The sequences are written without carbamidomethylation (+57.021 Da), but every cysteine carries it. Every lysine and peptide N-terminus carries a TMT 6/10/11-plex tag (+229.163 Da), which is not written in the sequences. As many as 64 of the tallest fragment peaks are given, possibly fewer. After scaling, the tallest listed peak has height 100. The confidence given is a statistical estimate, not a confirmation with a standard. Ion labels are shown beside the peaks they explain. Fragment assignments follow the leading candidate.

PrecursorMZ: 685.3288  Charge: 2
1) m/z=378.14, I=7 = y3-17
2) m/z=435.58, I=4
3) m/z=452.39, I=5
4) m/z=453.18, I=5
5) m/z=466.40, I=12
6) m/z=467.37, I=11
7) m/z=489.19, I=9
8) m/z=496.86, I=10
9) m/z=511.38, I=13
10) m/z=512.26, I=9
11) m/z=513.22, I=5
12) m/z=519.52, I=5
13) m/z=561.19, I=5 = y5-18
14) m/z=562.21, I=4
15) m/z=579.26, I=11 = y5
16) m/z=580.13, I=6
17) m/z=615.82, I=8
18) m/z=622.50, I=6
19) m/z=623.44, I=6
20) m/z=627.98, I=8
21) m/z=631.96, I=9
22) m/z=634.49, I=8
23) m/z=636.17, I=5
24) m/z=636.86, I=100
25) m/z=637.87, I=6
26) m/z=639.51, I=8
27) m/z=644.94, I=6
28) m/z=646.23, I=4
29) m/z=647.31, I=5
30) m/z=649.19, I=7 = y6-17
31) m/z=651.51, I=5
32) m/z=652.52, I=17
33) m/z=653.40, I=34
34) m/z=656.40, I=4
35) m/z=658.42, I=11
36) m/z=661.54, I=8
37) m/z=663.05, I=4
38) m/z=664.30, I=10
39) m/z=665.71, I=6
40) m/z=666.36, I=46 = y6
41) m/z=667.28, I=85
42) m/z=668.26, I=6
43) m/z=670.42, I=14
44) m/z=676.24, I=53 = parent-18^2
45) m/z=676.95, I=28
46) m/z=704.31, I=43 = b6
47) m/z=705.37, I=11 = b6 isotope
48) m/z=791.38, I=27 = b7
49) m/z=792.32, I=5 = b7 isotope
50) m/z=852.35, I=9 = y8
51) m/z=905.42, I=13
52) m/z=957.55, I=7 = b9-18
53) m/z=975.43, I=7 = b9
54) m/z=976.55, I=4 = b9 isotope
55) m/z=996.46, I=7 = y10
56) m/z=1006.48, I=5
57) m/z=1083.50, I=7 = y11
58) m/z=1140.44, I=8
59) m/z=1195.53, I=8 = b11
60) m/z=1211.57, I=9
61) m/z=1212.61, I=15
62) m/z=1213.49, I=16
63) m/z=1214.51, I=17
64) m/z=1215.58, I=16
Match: GSGSGQ[+0.9840]SPSYGR (confidence 98%)
Mods: deamidation on Q6 | Chemical formula: C53[13C]4H89N16[15N]O22 | Calculated mass: 1368.6473 Da | Explained intensity: 30% | Bond coverage: 7 of 11 | From protein: Hornerin (HRNR, Q86YZ3) | Residues: 897-908 | Species: Homo sapiens | Measured neutral mass: 1368.643 Da | Order not shown by the fragments: G3-S4, G5-Q6, P8-S9, Y10-G11

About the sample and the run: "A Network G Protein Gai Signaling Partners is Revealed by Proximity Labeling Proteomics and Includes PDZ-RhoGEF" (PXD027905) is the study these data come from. Species: Homo sapiens. Cleaved with trypsin. Precursors were fragmented using CID; instrument: Orbitrap Fusion. Fragments were measured at unit resolution, so match them within 0.5 m/z.